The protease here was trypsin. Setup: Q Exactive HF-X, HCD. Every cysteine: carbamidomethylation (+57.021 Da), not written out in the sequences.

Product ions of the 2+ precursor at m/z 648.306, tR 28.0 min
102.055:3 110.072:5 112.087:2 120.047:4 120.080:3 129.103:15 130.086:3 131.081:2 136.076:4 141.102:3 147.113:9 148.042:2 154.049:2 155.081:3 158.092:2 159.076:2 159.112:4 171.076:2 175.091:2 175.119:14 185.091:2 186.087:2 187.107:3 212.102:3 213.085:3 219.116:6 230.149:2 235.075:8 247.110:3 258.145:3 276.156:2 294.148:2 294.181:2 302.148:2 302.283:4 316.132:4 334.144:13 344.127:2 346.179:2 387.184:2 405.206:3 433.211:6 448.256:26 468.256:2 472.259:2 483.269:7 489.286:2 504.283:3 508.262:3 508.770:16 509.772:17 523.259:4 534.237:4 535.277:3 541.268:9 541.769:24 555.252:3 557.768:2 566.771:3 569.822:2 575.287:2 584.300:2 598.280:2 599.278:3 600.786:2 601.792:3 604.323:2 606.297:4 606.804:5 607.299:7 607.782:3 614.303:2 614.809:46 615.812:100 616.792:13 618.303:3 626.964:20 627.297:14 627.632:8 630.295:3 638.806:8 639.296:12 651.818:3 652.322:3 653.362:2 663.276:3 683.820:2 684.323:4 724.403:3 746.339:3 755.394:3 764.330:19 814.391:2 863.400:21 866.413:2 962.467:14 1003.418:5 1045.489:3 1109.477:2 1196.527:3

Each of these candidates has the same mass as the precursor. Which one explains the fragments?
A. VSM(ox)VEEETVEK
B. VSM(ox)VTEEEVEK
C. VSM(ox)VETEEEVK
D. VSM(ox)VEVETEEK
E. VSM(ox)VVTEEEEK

Answer: E, VSM(ox)VVTEEEEK.

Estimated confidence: 99%
Fragment assignments: 102.06 is imm E, 129.10 is y1-H2O, 130.09 is y1-NH3, 147.11 is y1, 159.11 is a2, 187.11 is b2, 258.15 is y2-H2O, 276.16 is y2, 316.13 is b3-H2O, 334.14 is b3, 387.18 is y3-H2O, 405.21 is y3, 433.21 is b4, 523.26 is y9-CH4SO++, 534.24 is y4, 555.25 is y9++, 639.30 is parent-H2O++, 663.28 is y5, 764.33 is y6, 863.40 is y7, 962.47 is y8, 1196.53 is y10